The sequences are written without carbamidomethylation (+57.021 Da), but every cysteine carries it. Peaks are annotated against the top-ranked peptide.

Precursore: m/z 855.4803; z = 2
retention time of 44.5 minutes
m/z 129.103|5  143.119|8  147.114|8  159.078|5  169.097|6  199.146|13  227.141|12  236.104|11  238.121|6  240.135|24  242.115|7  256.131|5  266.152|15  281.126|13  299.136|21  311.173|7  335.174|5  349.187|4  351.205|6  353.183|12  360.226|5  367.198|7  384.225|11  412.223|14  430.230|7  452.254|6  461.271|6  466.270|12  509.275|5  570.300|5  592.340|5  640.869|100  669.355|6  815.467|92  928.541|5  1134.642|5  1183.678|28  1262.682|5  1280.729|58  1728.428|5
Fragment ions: 147.114 y1 +K | 360.226 y3 +NV | 461.271 y4 +T | 815.467 y8 | 928.541 y9 +L | 1183.678 y12 +PAS | 592.340 y12²⁺ | 1280.729 y13 +P | 640.869 y13²⁺ | 430.230 b5 | 129.103 y1-H2O | 240.135 b3-H2O | 311.173 b4-H2O | 412.223 b5-H2O | 509.275 b6-H2O | 143.119 a2 | 159.078 internal-SA | 169.097 internal-PA | 238.121 internal-PAS-H2O | 242.115 internal-PGS | 256.131 internal-PAS | 266.152 internal-PPA | 353.183 internal-PPAS | 367.198 internal-ATPP | 466.270 internal-PPASL
Best candidate: GLSATPPASLPGSLTNVK (confidence 90%)
Modified residues: none; Molecular formula: C75H128N20O25; Calculated monoisotopic mass: 1708.9359 Da; Precursor error: +5.9 ppm; Source protein: Serine/threonine-protein kinase B-raf (BRAF, P15056); Residues: 397-414; Species: Homo sapiens; Measured neutral mass: 1708.946 Da

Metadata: Derived from Homo sapiens. Fragmentation | HCD.